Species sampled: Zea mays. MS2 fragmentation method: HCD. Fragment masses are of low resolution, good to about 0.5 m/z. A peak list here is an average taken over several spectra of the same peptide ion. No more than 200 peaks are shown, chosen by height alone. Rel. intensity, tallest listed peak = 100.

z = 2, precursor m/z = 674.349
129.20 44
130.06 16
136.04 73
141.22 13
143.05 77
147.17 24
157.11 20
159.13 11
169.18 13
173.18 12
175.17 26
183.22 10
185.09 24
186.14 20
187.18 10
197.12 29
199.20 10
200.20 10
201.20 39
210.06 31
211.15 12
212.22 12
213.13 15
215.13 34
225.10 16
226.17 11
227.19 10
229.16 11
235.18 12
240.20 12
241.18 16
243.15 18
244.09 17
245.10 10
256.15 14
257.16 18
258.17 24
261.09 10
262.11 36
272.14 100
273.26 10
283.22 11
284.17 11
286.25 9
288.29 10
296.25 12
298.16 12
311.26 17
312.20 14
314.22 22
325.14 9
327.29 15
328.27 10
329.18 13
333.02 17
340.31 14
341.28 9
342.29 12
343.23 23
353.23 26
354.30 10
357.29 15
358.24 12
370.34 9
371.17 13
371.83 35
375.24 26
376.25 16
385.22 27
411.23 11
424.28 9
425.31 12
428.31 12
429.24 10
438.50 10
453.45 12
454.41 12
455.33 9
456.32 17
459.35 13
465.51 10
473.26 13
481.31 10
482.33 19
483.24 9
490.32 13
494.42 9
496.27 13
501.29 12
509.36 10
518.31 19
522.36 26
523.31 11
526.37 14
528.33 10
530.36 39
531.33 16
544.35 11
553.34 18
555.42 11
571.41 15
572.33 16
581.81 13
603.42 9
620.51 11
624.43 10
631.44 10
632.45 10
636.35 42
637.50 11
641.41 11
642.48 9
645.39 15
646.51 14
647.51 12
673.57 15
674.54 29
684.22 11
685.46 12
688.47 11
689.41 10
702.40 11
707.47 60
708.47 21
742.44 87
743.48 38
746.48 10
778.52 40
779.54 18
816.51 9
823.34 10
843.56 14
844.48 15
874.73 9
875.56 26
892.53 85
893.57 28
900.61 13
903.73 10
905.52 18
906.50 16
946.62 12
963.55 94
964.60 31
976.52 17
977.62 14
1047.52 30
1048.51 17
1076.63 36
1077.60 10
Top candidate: AAELANAANFIDK
ID confidence: very high
Other possibilities: none close
PTMs: none
Calculated monoisotopic mass: 1346.6830 Da
Peak assignments: {"129.20": "y1-H2O", "143.05": "b2", "147.17": "y1", "262.11": "y2", "272.14": "b3", "357.29": "a4 or y3-H2O", "375.24": "y3", "385.22": "b4", "428.31": "a5", "456.32": "b5", "522.36": "y4", "523.31": "y4 M+1", "553.34": "b6-NH3", "636.35": "y5", "637.50": "y5 M+1", "641.41": "b7", "707.47": "y6", "708.47": "y6 M+1", "778.52": "y7", "779.54": "y7 M+1", "892.53": "y8", "893.57": "y8 M+1", "963.55": "y9", "964.60": "y9 M+1", "1076.63": "y10", "1077.60": "y10 M+1"}